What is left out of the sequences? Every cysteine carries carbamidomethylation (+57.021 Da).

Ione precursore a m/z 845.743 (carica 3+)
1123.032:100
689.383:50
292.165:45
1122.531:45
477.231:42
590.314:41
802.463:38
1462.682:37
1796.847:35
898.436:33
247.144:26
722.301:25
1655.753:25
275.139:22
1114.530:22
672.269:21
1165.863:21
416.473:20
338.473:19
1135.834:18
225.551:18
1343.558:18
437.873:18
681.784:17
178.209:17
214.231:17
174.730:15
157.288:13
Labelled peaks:
y20^2+ isotope	1123.032
y6	689.383
b2	292.165
y20^2+	1122.531
y4	477.231
y5	590.314
y7	802.463
y13	1462.682
y16^2+	898.436
b2-NH3	275.139
Sequence: YKPSYTPHVDCGDNVIVINSEK [90%]
Calculated monoisotopic mass: 2534.2111 Da | Intensity explained: 55% | Taxon: Flavobacterium johnsoniae

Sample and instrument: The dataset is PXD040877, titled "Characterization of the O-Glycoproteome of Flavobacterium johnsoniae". The sample was prepared from Flavobacterium johnsoniae UW101. The sample: strain: UW101; extract: SDS-PAGE gel bands, trypsin digest. Digested with trypsin. Instrument: Orbitrap Fusion Lumos.